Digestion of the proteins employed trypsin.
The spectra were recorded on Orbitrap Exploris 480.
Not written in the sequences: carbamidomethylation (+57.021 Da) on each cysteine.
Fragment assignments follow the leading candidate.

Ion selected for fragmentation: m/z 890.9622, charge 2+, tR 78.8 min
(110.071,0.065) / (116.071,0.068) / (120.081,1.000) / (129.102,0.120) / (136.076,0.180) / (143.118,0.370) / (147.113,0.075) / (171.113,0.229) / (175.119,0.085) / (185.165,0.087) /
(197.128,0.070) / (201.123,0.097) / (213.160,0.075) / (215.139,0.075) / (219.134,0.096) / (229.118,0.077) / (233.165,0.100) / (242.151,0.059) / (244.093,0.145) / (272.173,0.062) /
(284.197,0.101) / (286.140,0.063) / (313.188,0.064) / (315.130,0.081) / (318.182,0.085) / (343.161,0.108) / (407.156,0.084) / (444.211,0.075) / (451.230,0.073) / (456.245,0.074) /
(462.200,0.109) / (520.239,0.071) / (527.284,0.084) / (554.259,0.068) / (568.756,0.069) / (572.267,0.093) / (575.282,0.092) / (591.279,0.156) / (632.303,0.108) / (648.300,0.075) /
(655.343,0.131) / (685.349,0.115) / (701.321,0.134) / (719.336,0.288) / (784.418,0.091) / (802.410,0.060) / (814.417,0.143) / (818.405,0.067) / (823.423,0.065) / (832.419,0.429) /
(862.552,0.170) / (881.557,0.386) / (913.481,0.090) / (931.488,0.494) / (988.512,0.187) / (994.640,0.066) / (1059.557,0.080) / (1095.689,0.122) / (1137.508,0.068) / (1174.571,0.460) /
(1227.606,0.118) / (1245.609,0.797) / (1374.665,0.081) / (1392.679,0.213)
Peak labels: imm F at 120.081 | b14 at 1245.609 | b10 at 931.488 | b13 at 1174.571 | b9 at 832.419 | internal IG-28 at 143.118 | b8 at 719.336 | internal IG at 171.113 | b15 at 1392.679 | b11 at 988.512 | b6 at 591.279 | internal GAD at 244.093 | b9-18 at 814.417 | b8-18 at 701.321 | b14-18 at 1227.606 | internal VGAD at 343.161 | internal ALV at 284.197 | y2-18 at 201.123 | y2 at 219.134 | b10-18 at 913.481 | internal LV-28 at 185.165 | internal FIG at 318.182 | b4 at 407.156 | internal GADA at 315.130 | b15-18 at 1374.665 | b12 at 1059.557 | internal DL at 229.118 | b7 at 648.300 | internal LV at 213.160 | b5 at 520.239 | internal LAGA at 313.188 | internal GDL at 286.140 | internal LAG at 242.151
Best match: FSGDLAGALVGADAFIGIS
Confidence: firm
Precursor error: +3.1 ppm | Matched intensity: 68% | Cleavage: one end was not made by the enzyme | Stretches of unproven order: F1-D4, I16-G17, I18-S19